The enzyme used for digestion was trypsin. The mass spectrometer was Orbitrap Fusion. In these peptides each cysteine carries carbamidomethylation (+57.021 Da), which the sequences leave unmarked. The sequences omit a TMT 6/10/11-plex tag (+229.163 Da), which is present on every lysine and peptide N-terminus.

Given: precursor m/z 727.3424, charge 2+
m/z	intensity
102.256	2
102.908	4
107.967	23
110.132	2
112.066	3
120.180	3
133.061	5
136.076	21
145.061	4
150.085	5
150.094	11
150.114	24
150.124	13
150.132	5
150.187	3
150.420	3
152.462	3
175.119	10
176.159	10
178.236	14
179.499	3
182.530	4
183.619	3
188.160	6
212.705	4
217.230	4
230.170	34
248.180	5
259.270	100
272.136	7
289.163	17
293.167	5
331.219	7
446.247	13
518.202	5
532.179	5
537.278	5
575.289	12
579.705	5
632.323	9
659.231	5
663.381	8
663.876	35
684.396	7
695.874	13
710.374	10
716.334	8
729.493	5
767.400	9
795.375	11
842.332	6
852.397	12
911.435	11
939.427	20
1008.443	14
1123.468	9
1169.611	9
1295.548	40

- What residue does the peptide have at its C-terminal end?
  Arginine (R).

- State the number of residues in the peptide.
  The peptide has 11 residues.

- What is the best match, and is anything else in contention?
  {"TDEYGGSPENR": "almost certain, 99%"}

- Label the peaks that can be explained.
  - tag ion, 230.170
- imm. Y, 136.076
- b7, 939.427
- y2, 289.163
- y9, 1008.443
- b2, 446.247
- b3, 575.289
- b6, 852.397
- b5, 795.375
- a7, 911.435
- y1, 175.119
- y10, 1123.468
- y7, 716.334
- y2-NH3, 272.136
- b1, 331.219

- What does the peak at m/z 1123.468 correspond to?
  mz=1123.468; ion=y10; description=the last 10 residues (DEYGGSPENR), charge 1+

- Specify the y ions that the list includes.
  y1, y2, y7, y9 and y10.

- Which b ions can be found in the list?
  b1, b2, b3, b5, b6 and b7.